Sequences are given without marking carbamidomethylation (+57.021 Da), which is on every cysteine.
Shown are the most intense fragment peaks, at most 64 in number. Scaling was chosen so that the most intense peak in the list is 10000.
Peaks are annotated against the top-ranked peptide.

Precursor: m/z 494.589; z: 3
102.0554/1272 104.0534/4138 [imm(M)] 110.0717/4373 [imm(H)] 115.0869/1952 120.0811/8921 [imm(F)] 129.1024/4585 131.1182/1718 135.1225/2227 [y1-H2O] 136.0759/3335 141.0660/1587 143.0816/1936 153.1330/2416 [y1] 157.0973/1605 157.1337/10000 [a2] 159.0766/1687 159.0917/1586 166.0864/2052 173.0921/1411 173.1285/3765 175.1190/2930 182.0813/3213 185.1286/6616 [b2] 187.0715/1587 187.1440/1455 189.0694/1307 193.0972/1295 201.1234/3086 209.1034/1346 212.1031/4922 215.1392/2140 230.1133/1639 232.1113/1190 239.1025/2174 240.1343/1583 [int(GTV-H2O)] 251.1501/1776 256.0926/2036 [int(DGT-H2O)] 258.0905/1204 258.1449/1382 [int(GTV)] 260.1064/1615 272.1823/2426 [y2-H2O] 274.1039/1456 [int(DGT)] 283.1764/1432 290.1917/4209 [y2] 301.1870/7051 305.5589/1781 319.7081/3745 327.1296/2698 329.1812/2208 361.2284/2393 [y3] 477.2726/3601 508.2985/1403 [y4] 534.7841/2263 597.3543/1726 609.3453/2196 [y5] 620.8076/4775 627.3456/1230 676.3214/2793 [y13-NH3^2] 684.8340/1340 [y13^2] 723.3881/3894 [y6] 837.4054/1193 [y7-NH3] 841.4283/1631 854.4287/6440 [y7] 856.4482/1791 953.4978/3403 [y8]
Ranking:
- LAADGTVMNTFAHK(+6) (firm, 99%)
Molecular formula: C58[13C]6H102N18O20S | Calculated mass: 1480.7440 Da | Source protein: Heat shock protein beta-7 (Hspb7, P35385) | Location: 111-124 | Protein's organism: Mus musculus

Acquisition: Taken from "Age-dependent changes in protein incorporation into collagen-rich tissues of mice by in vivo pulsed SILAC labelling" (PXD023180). Sampled organism(s): Mus musculus. Experimental condition: treatment: pulsed SILAC heavy lysine diet. The digestion used trypsin. Peptide fragmentation: HCD.